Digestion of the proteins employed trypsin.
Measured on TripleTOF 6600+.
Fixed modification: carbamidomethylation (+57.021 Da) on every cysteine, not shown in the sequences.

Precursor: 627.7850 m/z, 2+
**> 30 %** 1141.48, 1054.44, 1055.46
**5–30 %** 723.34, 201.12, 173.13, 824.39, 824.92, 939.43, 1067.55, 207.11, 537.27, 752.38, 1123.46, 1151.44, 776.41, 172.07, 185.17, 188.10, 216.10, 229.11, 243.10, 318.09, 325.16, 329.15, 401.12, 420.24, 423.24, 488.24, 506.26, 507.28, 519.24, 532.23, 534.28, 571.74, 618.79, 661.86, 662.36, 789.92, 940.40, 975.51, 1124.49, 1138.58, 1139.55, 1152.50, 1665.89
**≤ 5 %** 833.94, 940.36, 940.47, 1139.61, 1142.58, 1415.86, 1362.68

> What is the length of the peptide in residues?
Residues: 10.

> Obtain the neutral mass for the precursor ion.
First m/z − 1.00728, then × 2: 1253.555 Da.

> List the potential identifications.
{"ISDDTWNFEK": 0.99}

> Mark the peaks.
173.13 → a2
201.12 → b2
318.09 → internal SDD
532.23 → b5
537.27 → y4
618.79 → prec-18(2+)
723.34 → y5
824.39 → y6
939.43 → y7
1054.44 → y8
1123.46 → y9-18
1141.48 → y9

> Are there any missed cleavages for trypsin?
Missed cleavages: none.

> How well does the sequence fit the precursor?
Calculation gives m/z 627.7855, hence an error of -0.8 ppm.